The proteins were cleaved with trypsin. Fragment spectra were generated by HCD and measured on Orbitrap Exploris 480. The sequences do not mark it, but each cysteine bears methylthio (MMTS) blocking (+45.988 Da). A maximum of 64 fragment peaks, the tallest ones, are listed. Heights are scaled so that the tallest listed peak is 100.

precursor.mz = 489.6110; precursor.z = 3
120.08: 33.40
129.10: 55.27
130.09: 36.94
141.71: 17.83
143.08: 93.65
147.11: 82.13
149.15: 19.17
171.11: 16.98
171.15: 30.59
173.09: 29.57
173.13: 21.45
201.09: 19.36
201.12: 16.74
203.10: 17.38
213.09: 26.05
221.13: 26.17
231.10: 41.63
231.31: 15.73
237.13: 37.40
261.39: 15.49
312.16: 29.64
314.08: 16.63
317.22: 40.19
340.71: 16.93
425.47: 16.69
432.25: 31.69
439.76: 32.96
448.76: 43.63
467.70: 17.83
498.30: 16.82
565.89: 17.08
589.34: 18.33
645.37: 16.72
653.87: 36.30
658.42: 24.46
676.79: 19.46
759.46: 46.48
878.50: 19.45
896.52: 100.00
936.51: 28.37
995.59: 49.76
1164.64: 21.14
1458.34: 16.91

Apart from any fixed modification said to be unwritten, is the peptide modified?
No, nothing to report.

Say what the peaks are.
147.11  y1
317.22  y3
432.25  y4
658.42  y6
759.46  y7
896.52  y8
448.76  y8 2+
995.59  y9
498.30  y9 2+
143.08  b2
129.10  y1-H2O
130.09  y1-NH3
878.50  y8-H2O
439.76  y8-H2O 2+
653.87  y12-H2O 2+
171.11  GL internal
173.09  AE-CO internal
173.13  TV-CO internal
201.09  AE internal
201.12  TV internal
203.10  ET-CO internal
213.09  ET-H2O internal
231.10  ET internal
237.13  VH internal

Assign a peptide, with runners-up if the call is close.
AAETVVHTLLDGLK
Certainty: almost certain, 99%
Other candidates: none in contention

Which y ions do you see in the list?
y1, y3, y4, y6, y7, y8 and y9.